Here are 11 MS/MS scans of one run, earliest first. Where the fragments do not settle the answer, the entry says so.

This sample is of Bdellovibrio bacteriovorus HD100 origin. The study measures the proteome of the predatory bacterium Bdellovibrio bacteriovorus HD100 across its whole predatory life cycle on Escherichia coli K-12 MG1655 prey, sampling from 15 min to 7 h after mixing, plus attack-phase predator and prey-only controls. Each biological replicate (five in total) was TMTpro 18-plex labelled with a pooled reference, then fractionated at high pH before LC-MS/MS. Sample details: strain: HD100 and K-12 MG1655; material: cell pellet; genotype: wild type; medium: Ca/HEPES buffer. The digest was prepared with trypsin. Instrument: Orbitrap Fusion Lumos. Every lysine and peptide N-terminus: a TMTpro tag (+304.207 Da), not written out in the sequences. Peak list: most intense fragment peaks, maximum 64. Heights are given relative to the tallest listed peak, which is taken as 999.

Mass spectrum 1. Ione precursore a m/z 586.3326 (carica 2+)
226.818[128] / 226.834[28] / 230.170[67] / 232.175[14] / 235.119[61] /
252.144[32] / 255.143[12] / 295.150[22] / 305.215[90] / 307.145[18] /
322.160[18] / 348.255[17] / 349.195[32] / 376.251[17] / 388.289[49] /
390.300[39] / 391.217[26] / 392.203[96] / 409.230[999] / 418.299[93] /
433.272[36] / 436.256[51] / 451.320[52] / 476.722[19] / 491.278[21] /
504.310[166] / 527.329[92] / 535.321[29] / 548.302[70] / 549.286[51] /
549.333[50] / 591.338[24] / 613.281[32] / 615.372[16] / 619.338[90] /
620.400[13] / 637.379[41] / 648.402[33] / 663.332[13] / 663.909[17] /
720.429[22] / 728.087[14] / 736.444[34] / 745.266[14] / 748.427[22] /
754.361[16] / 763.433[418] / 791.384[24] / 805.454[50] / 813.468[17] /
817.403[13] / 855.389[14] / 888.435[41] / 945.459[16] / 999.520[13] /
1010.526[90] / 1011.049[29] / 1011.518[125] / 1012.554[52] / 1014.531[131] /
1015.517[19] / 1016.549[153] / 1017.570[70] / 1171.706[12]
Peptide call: LMVDPHR [leaning, 65%]
Fragment annotation: 235.119 = PH internal | 295.150 = y2-NH3+ | 305.215 = tag ion | 390.300 = a1+ | 391.217 = y3-H2O+ | 392.203 = y3-NH3+ | 409.230 = y3+ | 418.299 = b1+ | 549.333 = b2+ | 648.402 = b3+ | 754.361 = y6+ | 763.433 = b4+

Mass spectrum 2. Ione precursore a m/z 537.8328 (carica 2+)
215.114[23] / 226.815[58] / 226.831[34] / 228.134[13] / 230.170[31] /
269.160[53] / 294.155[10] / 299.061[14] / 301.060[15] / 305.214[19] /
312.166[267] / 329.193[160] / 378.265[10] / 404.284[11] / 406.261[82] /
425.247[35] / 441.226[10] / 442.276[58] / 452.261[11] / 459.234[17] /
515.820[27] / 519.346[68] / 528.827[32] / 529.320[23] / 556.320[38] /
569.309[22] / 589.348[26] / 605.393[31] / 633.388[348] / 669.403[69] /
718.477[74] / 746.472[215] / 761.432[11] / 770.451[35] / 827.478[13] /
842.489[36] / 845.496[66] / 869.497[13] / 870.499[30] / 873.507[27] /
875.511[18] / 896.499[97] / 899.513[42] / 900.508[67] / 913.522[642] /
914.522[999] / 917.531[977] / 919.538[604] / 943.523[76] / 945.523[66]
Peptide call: TLNLPGR [confident, 98%]
PTMs: only the fixed ones
Backbone bonds with an ion: 4 of 6
Taxon: Bdellovibrio bacteriovorus
Stretches of unproven order: P5-R7
Fragment annotation: 215.114 = y2-NH3+ | 305.214 = tag ion | 312.166 = y3-NH3+ | 329.193 = y3+ | 378.265 = a1+ | 406.261 = b1+ | 425.247 = y4-NH3+ | 442.276 = y4+ | 519.346 = b2+ | 528.827 = p-H2O++ | 529.320 = p-NH3++ | 556.320 = y5+ | 605.393 = a3+ | 633.388 = b3+ | 669.403 = y6+ | 718.477 = a4+ | 746.472 = b4+

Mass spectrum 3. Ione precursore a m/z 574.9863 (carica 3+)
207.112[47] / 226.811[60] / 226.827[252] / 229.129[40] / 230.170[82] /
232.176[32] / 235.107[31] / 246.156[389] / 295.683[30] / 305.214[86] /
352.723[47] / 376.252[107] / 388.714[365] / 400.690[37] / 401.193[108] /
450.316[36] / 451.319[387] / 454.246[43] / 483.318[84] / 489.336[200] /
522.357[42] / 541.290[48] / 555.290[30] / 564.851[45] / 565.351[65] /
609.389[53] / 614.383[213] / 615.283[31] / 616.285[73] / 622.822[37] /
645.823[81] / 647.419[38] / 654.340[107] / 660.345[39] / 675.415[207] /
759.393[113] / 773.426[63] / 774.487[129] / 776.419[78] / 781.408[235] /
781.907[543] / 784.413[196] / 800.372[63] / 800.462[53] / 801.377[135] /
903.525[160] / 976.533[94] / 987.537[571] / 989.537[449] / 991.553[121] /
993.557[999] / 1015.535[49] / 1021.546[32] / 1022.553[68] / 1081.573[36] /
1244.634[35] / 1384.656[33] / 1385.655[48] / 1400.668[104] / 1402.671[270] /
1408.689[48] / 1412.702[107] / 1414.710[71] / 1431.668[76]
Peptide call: ERADFWYK [fairly confident, 90%]
PTMs: only the fixed ones
Backbone bonds with an ion: 5 of 7
Taxon: Bdellovibrio bacteriovorus
Stretches of unproven order: E1-R2, A3-D4
Fragment annotation: 295.683 = b2++ | 305.214 = tag ion | 388.714 = b4++ | 451.319 = y1+ | 555.290 = b6++ | 614.383 = y2+ | 759.393 = b4-NH3+ | 776.419 = b4+ | 800.462 = y3+
Likely also present: AIWVEAR (2+), giving 246.156 = y2+ | 489.336 = b2+ | 660.345 = y5+ | 675.415 = b3+ | 773.426 = y6+ | 774.487 = b4+ | 903.525 = b5+

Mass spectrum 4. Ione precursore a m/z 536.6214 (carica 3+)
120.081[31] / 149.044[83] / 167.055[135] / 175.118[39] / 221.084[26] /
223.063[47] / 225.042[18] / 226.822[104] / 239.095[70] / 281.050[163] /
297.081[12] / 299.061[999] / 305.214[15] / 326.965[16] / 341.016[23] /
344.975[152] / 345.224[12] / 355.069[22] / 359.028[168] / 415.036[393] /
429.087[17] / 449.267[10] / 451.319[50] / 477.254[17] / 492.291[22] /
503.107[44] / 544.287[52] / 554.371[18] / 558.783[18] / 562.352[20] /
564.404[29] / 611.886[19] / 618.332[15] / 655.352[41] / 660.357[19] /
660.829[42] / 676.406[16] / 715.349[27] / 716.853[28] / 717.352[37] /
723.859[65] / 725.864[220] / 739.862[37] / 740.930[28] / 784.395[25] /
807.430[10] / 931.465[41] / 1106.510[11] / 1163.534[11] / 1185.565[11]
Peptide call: TDRFEYFGLR [fairly confident, 90%]
PTMs: only the fixed ones
Backbone bonds with an ion: 8 of 9
Taxon: Bdellovibrio bacteriovorus
Stretches of unproven order: T1-D2
Fragment annotation: 120.081 = immonium F | 175.118 = y1+ | 305.214 = tag ion | 345.224 = y3+ | 477.254 = b5++ | 492.291 = y4+ | 544.287 = y8++ | 558.783 = b6++ | 655.352 = y5+ | 660.357 = b3-NH3+ | 660.829 = b8++ | 784.395 = y6+ | 807.430 = b4-NH3+ | 931.465 = y7+ | 1185.565 = y9-NH3+

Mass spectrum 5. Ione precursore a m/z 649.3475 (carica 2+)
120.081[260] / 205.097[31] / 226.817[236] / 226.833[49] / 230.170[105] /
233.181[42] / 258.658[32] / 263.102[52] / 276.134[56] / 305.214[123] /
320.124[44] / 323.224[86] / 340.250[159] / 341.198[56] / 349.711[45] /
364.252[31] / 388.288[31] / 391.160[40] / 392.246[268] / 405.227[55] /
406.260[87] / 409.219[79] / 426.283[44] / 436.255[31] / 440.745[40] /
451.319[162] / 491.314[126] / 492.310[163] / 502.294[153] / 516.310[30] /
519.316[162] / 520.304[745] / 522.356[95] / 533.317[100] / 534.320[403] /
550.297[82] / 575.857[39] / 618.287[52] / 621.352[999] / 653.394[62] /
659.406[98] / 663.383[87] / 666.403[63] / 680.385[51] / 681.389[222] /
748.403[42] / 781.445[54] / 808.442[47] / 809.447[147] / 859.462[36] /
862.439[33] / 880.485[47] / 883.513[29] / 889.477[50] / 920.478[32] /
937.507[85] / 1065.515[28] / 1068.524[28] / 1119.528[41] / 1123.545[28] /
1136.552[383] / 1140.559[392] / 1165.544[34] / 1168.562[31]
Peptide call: MNLPEFSR [fairly confident, 90%]
PTMs: only the fixed ones
Backbone bonds with an ion: 4 of 7
Taxon: Bdellovibrio bacteriovorus
Stretches of unproven order: P4-E5, F6-R8
Fragment annotation: 120.081 = immonium F | 305.214 = tag ion | 409.219 = y3+ | 436.255 = b1+ | 550.297 = b2+ | 618.287 = y5-NH3+ | 663.383 = b3+ | 748.403 = y6+ | 862.439 = y7+ | 889.477 = b5+

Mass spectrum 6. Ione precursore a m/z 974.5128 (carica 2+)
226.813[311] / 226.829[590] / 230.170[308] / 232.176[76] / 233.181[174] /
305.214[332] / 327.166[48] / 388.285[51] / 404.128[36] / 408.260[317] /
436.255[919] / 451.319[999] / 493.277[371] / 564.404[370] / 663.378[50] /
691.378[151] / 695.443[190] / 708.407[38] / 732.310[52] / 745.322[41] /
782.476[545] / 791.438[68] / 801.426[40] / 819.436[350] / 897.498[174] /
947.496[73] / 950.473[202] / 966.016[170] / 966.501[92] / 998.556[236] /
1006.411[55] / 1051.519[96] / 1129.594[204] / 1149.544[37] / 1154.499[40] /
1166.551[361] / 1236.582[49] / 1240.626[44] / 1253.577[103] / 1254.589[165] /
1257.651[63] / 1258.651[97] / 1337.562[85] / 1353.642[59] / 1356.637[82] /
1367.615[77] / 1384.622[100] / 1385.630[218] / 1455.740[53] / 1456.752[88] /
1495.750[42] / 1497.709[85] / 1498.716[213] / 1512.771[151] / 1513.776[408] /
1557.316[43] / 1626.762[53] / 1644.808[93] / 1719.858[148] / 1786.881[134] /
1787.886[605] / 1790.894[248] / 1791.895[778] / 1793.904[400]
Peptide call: MGPTQMTDSMIK [confident, 99%]
PTMs: only the fixed ones
Backbone bonds with an ion: 10 of 11
Taxon: Bdellovibrio bacteriovorus
Stretches of unproven order: P3-T4
Fragment annotation: 305.214 = tag ion | 327.166 = PTQ internal | 408.260 = a1+ | 436.255 = b1+ | 451.319 = y1+ | 493.277 = b2+ | 564.404 = y2+ | 663.378 = a4+ | 691.378 = b4+ | 695.443 = y3+ | 782.476 = y4+ | 791.438 = a5+ | 801.426 = b5-H2O+ | 819.436 = b5+ | 897.498 = y5+ | 950.473 = b6+ | 998.556 = y6+ | 1051.519 = b7+ | 1129.594 = y7+ | 1166.551 = b8+ | 1240.626 = y8-NH3+ | 1253.577 = b9+ | 1257.651 = y8+ | 1258.651 = y8+ isotope | 1384.622 = b10+ | 1455.740 = y10+ | 1456.752 = y10+ isotope | 1495.750 = y11-NH3+ | 1497.709 = b11+ | 1512.771 = y11+

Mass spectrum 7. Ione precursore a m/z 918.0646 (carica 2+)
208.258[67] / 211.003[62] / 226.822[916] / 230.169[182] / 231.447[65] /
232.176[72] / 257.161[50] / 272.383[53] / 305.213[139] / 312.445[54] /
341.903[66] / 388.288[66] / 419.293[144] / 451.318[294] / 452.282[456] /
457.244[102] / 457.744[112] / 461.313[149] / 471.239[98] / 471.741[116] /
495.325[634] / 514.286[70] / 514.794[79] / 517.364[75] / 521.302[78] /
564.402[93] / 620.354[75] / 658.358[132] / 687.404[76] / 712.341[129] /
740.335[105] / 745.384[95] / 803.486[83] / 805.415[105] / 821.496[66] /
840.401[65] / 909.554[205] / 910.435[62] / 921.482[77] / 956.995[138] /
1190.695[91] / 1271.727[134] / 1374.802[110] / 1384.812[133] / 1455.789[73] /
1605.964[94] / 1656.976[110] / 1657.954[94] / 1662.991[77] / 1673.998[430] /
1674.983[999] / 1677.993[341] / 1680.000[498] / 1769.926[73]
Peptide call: RPETLLQEIK [fairly confident, 90%]
PTMs: only the fixed ones
Backbone bonds with an ion: 5 of 9
Taxon: Bdellovibrio bacteriovorus
Stretches of unproven order: P2-E3, T4-L6, Q7-E8
Fragment annotation: 305.213 = tag ion | 451.318 = y1+ | 461.313 = b1+ | 564.402 = y2+ | 687.404 = b3+ | 803.486 = y4-H2O+ | 821.496 = y4+ | 909.554 = p-NH3++ | 1271.727 = b8+ | 1374.802 = y9+ | 1384.812 = b9+

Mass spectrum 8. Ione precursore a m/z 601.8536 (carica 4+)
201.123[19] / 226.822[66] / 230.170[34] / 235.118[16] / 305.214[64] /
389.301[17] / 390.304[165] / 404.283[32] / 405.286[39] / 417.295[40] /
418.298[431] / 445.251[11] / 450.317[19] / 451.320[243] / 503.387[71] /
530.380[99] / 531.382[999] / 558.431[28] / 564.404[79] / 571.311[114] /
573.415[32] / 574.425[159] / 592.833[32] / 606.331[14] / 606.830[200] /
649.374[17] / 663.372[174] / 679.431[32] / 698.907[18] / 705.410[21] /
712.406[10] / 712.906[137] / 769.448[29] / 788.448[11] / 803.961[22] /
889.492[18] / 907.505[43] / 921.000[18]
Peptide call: SIAETTPHALVLSTDLK [confident, 99%]
PTMs: only the fixed ones
Backbone bonds with an ion: 10 of 16
Taxon: Bdellovibrio bacteriovorus
Stretches of unproven order: S1-E4, P7-H8, S13-T14
Fragment annotation: 305.214 = tag ion | 451.320 = y1+ | 564.404 = y2+ | 571.311 = b8++ | 606.830 = b9++ | 663.372 = b10++ | 679.431 = y3+ | 705.410 = b4+ | 712.906 = b11++ | 769.448 = b12++ | 788.448 = b5-H2O+ | 803.961 = b13-H2O++ | 889.492 = b6-H2O+ | 907.505 = b6+ | 921.000 = b15++

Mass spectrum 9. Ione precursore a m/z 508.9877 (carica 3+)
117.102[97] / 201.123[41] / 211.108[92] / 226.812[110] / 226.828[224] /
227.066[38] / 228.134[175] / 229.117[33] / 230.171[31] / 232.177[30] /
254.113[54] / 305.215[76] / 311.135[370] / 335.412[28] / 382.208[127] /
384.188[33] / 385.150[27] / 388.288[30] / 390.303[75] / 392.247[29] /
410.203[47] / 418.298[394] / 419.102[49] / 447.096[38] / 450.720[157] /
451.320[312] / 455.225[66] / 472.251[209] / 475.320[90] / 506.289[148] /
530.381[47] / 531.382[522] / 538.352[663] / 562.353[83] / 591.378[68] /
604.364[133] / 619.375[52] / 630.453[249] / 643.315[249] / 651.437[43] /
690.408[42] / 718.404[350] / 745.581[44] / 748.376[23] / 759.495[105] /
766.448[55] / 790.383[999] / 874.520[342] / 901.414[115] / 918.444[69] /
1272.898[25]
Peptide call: LLVEDISK [confident, 99%]
PTMs: only the fixed ones
Backbone bonds with an ion: 7 of 7
Taxon: Bdellovibrio bacteriovorus
Stretches of unproven order: none
Fragment annotation: 305.215 = tag ion | 390.303 = a1+ | 418.298 = b1+ | 451.320 = y1+ | 531.382 = b2+ | 538.352 = y2+ | 630.453 = b3+ | 651.437 = y3+ | 759.495 = b4+ | 874.520 = b5+

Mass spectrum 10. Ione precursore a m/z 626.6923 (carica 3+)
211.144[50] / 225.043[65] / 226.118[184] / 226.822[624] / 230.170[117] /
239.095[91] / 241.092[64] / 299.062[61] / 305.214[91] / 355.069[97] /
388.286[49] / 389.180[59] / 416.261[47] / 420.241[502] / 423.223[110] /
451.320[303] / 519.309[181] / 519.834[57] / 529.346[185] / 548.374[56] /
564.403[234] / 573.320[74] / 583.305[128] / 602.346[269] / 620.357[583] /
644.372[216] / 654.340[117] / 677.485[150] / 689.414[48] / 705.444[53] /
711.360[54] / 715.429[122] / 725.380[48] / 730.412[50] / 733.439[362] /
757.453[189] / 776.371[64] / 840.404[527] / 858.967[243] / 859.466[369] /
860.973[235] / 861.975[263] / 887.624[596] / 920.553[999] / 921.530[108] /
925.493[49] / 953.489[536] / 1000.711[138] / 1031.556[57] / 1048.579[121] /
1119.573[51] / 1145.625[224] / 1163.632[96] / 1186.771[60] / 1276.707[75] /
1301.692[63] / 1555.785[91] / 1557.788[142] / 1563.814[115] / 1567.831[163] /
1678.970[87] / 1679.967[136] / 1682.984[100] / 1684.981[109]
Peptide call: DVTLPQYIDLLQR [confident, 99%]
PTMs: only the fixed ones
Backbone bonds with an ion: 9 of 12
Taxon: Bdellovibrio bacteriovorus
Stretches of unproven order: Q6-Y7, L11-R13
Fragment annotation: 305.214 = tag ion | 389.180 = PQY internal | 416.261 = y3+ | 420.241 = b1+ | 519.309 = b2+ | 529.346 = y4+ | 573.320 = y9++ | 602.346 = b3-H2O+ | 620.357 = b3+ | 644.372 = y5+ | 705.444 = a4+ | 715.429 = b4-H2O+ | 733.439 = b4+ | 757.453 = y6+ | 1031.556 = y8-NH3+ | 1048.579 = y8+ | 1145.625 = y9+

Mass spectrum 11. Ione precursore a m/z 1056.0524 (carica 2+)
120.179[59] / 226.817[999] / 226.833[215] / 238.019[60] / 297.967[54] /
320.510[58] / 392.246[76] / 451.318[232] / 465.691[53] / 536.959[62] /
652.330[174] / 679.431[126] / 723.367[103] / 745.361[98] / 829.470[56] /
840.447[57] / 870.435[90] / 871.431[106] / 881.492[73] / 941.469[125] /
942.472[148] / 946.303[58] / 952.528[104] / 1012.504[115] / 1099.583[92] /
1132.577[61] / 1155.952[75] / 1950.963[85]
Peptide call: SMEAFAAFASDLDK [confident, 99%]
PTMs: only the fixed ones
Backbone bonds with an ion: 10 of 13
Taxon: Bdellovibrio bacteriovorus
Stretches of unproven order: M2-E3, S10-D11, L12-D13
Fragment annotation: 392.246 = b1+ | 451.318 = y1+ | 652.330 = b3+ | 679.431 = y3+ | 723.367 = b4+ | 870.435 = b5+ | 881.492 = y5+ | 941.469 = b6+ | 942.472 = b6+ isotope | 952.528 = y6+ | 1012.504 = b7+